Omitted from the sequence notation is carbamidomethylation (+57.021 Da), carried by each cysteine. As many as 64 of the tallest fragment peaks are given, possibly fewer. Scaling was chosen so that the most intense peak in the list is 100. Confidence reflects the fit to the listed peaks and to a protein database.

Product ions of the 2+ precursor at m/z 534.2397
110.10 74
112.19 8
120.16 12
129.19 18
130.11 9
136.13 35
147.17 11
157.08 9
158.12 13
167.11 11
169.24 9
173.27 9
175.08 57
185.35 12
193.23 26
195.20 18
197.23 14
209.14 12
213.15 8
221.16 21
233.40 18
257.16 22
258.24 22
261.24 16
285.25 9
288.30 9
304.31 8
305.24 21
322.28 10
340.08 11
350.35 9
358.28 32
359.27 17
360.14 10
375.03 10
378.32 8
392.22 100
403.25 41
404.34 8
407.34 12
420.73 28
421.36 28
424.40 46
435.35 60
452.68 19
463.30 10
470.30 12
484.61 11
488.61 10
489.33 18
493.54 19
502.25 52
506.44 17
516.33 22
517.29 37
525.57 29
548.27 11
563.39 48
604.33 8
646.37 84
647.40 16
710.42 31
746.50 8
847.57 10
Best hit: YGHM(+15.99)GW(+31.99)LR [tentative, 45%]; YGHM(+15.99)GW(+31.99)IR [tentative, 45%]
Observed mass: 1066.465 Da
Fragment ions under the best match: 110.10 is imm. H, 158.12 is y1-NH3, 175.08 is y1, 193.23 is a2, 221.16 is b2, 288.30 is y2, 358.28 is b3, 424.40 is y6^2, 489.33 is y3-NH3, 506.44 is y3, 525.57 is p-H2O^2, 563.39 is y4, 710.42 is y5, 847.57 is y6

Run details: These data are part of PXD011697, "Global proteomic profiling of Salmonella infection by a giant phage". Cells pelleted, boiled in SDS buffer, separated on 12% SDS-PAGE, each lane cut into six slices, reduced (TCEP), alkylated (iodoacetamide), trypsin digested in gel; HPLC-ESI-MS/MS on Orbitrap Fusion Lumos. Conditions of this sample: organism: Salmonella enterica serovar Typhimurium; material: cells; medium: M9CA medium with glucose. Protein cleavage by trypsin. Spectrometer: Orbitrap Fusion Lumos. Fragment tolerance: 0.5 m/z.